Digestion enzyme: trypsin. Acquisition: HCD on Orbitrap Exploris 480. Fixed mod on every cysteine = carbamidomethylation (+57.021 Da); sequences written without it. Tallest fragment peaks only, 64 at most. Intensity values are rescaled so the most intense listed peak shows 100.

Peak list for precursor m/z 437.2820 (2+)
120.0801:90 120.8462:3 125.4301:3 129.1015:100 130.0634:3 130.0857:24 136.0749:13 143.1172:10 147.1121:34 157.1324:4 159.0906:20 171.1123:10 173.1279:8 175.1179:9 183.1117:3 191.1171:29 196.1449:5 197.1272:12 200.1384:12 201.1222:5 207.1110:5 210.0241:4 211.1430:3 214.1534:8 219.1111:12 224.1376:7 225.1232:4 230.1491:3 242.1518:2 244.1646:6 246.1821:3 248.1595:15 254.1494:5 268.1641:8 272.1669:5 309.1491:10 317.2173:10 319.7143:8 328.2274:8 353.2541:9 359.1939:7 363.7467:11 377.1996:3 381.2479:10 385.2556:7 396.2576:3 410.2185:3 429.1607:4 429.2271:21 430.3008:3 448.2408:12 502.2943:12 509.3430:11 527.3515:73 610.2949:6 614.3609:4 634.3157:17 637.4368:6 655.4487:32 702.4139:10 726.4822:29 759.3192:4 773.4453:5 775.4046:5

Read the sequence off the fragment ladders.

Neutral mass 872.549 Da (precursor m/z 437.2820, 2+).

We read the y series from the C-terminus, starting from water plus a proton (19.018):
y1 147.1121: +128.0943 = K
y3 317.2173: +170.1052 = a gap, perhaps A + V, or G + L/I
y4 430.3008: +113.0835 = L/I
y5 527.3515: +97.0507 = P
y6 655.4487: +128.0972 = K
y7 726.4822: +71.0335 = A
What is left from the last y ion to MH+: 147.07 = F

b ladder from the N-terminus, baseline proton = 1.007:
b2 219.1111: +218.1038 = a gap, perhaps A + F
b 614.3609: +395.2498 = a gap that this step does not resolve
From the end of the b ladder to the whole peptide (MH+, less water): 241.19 = a gap, perhaps K + L/I

From b 614.3609, y 317.2173 and the neutral mass: 57.01 = G
From b 614.3609, y 147.1121 and the neutral mass: 113.09 = L/I

The match is the peptide FAKPLGLK. Its calculated mass is 872.548 Da. The ladders do not distinguish L from I.

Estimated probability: 0.99
Marked peaks: imm. F (120.08); y1-H2O (129.10); y1-NH3 (130.09); LG-CO internal (143.12); y1 (147.11); LG internal (171.11); a2 (191.12); AK internal (200.14); PL internal (211.14); b2 (219.11); PLG internal (268.16); y3 (317.22); y6-NH3++ (319.71); y6++ (328.23); y7++ (363.75); PLGL internal (381.25); KPLG internal (396.26); y4 (430.30); y5 (527.35); b6 (614.36); y6 (655.45); y7 (726.48)